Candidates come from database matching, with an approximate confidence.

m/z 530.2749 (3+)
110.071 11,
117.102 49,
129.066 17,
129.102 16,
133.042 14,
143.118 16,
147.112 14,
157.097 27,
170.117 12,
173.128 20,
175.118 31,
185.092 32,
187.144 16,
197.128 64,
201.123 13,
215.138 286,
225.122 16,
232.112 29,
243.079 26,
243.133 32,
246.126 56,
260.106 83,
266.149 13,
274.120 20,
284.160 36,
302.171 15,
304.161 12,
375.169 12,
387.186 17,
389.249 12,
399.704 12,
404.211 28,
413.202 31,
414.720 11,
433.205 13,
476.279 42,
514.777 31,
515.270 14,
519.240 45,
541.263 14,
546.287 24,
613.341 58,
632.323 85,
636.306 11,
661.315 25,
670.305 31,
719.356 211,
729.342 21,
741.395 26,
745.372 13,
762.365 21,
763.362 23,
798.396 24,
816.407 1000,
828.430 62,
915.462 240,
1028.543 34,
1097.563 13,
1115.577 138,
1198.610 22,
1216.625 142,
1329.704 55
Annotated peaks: y1 = 175.12, y3 = 389.25, y4 = 476.28, y5 = 613.34, y6 = 741.40, y7 = 828.43, y7^2 = 414.72, y8 = 915.46, y9 = 1028.54, y9^2 = 514.78, y10 = 1115.58, y11 = 1216.63, y12 = 1329.70, y13^2 = 745.37, b2 = 260.11, y10-H2O = 1097.56, y11-H2O = 1198.61, a2 = 232.11, LTS-H2O internal = 284.16, LTS internal = 302.17, C(cam)LT internal = 375.17, immonium H = 110.07, immonium C(cam) = 133.04
Putative peptide: VC(cam)LTSISSQHSTLR
Match confidence: very high
Mods: carbamidomethylation on C2
Formula: C65H113N21O23S
Explained intensity: 32%
Bond coverage: 12 of 13
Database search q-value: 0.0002

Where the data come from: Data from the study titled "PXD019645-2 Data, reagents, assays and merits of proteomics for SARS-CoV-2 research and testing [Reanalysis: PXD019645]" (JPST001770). Proteins were cut into peptides with trypsin. Measurements were performed with Orbitrap Fusion Lumos as the instrument.